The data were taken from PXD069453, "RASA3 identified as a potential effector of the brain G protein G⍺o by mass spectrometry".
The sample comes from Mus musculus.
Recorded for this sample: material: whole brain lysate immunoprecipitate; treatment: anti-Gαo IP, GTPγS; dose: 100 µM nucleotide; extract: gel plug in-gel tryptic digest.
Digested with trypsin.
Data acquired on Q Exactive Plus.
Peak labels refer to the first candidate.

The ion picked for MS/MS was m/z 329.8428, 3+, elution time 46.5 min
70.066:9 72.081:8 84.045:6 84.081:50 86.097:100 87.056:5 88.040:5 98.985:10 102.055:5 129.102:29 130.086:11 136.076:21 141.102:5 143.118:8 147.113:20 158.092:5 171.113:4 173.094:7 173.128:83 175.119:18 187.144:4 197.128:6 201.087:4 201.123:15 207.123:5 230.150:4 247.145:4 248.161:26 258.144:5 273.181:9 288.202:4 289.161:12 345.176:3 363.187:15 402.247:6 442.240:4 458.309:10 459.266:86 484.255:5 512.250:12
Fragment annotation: 86.10 -> immonium L/I, 84.08 -> immonium K-NH3, 129.10 -> y1-H2O, 248.16 -> y2, 136.08 -> immonium Y, 147.11 -> y1, 363.19 -> y3, 512.25 -> b4, 130.09 -> y1-NH3, 173.09 -> y3-H2O^2, 258.14 -> y5-H2O^2, 88.04 -> immonium D, 484.26 -> a4, 230.15 -> y2-H2O, 345.18 -> y3-H2O
Peptide matches:
* KYYGLDTK [0.99]
Mods: none | Theoretical neutral mass: 986.5073 Da | Share of listed intensity explained: 48% | Backbone bonds with an ion: 4 of 7 | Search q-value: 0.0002